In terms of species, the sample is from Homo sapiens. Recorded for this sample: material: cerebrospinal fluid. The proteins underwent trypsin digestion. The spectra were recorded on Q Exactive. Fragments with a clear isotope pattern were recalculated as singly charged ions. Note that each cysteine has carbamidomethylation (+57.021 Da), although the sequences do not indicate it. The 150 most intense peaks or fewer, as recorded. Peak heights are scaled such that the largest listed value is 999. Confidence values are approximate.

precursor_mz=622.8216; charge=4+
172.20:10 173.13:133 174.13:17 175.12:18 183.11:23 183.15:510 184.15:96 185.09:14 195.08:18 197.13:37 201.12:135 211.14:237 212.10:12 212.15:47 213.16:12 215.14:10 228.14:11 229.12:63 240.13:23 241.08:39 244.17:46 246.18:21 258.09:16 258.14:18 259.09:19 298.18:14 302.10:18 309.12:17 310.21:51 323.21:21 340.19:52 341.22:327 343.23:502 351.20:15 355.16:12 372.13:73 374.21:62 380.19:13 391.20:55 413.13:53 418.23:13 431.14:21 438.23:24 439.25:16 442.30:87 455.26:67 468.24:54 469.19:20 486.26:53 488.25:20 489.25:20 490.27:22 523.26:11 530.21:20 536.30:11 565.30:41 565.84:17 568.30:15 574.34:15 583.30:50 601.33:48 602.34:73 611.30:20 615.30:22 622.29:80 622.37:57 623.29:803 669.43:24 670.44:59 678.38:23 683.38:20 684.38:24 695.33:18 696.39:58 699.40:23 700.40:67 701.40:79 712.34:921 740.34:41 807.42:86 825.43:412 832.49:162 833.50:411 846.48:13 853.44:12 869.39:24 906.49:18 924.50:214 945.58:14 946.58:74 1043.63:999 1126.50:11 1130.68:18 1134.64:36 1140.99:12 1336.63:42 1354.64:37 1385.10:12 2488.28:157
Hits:
- EKIDPLEVEEGDPIVLPCNPPK (confident, 99%)
PTMs: only the fixed ones; Chemical formula: C110H178N26O37S; Calculated monoisotopic mass: 2487.2567 Da; Precursor mass error: +0.2 ppm; Bond coverage: 12 of 21; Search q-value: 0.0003; Observed mass: 2487.257 Da
Labelled peaks:
ion	m/z
y2	244.17
y3	341.22
y4	455.26
y4^2	228.14
y5	615.30
y6	712.34
y10	1134.64
b2	258.14
b4	486.26
b5	583.30
b6	696.39
b7	825.43
b8	924.50
b12	1354.64
y3-18	323.21
y4-17	438.23
y6-17	695.33
b2-18	240.13
b4-18	468.24
b5-18	565.30
b6-18	678.38
b6-17^2	340.19
b7-18	807.42
b8-18	906.49
b11-18^2	611.30
b12-18	1336.63
a3	343.23
precursor	2488.28
int PL-28	183.15
int ID-28	201.12
int PL	211.14
int NP	212.10
int IV	213.16
int ID	229.12
int EE-18	241.08
int PC	258.09
int EE	259.09
int EGD	302.10
int PIV	310.21
int PCN	372.13
int EEGD	431.14
int IDPL	439.25
int PCNP	469.19
int PL-28 isotope	184.15
int PL isotope	212.15